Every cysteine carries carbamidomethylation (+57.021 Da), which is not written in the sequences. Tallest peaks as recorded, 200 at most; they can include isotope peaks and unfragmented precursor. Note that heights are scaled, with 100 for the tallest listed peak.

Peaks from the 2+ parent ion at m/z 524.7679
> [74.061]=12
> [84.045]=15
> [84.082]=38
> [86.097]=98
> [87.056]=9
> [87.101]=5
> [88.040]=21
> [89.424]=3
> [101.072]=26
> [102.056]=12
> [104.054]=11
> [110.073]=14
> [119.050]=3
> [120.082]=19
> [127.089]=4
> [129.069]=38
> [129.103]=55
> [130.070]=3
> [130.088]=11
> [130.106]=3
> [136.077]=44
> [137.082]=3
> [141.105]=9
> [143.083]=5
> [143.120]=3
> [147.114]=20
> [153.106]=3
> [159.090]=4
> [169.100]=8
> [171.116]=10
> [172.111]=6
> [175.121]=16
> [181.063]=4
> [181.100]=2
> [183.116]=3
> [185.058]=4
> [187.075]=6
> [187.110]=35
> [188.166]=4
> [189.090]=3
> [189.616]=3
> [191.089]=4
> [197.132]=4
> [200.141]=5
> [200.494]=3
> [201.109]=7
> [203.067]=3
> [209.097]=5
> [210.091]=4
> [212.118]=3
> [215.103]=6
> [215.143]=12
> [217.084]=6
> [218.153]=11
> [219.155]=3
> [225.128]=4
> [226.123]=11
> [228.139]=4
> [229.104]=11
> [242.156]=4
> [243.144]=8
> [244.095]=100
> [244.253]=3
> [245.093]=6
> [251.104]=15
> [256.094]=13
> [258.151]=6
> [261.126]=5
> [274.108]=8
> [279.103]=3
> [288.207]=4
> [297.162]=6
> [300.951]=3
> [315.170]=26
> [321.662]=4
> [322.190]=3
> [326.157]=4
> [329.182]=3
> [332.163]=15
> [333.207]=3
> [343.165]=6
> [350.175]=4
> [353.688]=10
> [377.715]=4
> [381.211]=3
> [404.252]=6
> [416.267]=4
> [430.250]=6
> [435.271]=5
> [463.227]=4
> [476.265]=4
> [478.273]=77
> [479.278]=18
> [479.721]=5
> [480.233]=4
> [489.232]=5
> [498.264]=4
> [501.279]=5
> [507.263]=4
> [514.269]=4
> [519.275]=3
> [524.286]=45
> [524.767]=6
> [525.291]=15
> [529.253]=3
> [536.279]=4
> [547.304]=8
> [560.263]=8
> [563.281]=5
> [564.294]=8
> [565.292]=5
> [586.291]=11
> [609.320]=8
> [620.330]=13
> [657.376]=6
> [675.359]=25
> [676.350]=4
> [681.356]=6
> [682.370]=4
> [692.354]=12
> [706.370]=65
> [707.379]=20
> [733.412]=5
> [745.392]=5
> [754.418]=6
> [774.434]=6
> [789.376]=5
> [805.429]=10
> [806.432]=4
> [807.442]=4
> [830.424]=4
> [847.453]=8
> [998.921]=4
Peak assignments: y1 +K (147.11), y2 +A (218.15), y4 +PY (478.27), y5 +M (609.32), y6 +P (706.37), y6^2+ (353.69), y7 +V (805.43), b2 +GA (129.07), b3 +D (244.10), b4 +V (343.17), y1-H2O (129.10), y1-NH3 (130.09), y2-H2O (200.14), a2 (101.07), a4 (315.17), precursor^2+ (524.77), int. PMP (326.16), int. PYA (332.16), int. PMPYA (560.26), imm. K-NH3 (84.08), imm. D (88.04), imm. M (104.05), imm. Y (136.08), y1-H2O isotope (130.11), imm. Y isotope (137.08), y2 isotope (219.16), y4 isotope (479.28), y6 isotope (707.38), y7 isotope (806.43), y7 2nd isotope (807.44)
Sequence: GADVPMPYAK (98%)
PTMs: none; Elemental formula: C47H73N11O14S; Calculated monoisotopic mass: 1047.5059 Da; Intensity explained: 46%; Cleavages seen: 7 of 9; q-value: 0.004; Order not shown by the fragments: G1-A2, P7-Y8

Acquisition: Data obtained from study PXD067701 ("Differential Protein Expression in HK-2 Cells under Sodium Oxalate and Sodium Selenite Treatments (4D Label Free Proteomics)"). Sample origin: Homo sapiens. The sample: strain: HK-2; material: cells. The protease here was trypsin. Peptides were fragmented with HCD and the spectra were recorded on Q Exactive.